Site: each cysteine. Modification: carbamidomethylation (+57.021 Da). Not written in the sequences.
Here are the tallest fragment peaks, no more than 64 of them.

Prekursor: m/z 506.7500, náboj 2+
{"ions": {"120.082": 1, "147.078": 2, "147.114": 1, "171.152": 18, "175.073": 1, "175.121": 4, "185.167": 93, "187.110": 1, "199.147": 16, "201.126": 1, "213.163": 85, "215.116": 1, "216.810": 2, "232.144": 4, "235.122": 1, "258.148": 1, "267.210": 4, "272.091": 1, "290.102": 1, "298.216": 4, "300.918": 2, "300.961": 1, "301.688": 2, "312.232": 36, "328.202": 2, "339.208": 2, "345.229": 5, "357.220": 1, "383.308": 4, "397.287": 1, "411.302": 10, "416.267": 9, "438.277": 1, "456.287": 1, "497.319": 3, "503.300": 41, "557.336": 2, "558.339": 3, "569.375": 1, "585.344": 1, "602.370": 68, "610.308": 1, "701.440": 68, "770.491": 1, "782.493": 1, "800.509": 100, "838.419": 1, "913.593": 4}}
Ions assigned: 147.114 (y1); 610.308 (y5); 838.419 (y7); 175.073 (b2); 290.102 (b3); 272.091 (b3-H2O); 147.078 (a2); 120.082 (immonium F)
Candidate sequences: {"SSDLANMFK": 0.90}
Chemical formula: C43H69N11O15S
Bond coverage: 4 of 8
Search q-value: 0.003
Protein match: ABC transporter substrate-binding protein (RAK27_12835, A0AAW9K7Y4)
Residues: 219-227
Organism: Carnobacterium maltaromaticum
Observed mass: 1011.485 Da
Order not shown by the fragments: A5-F8
Likely also present: VIVVVSAIGR, charge 2, m/z 506.84; its peaks: 175.121 (y1); 213.163 (b2); 232.144 (y2); 312.232 (b3); 345.229 (y3); 411.302 (b4); 416.267 (y4); 503.300 (y5); 602.370 (y6); 701.440 (y7); 800.509 (y8); 913.593 (y9)

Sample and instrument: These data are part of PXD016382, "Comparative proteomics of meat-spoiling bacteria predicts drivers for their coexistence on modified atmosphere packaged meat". The digest was prepared with trypsin. Spectra were recorded on Q Exactive HF-X using HCD fragmentation.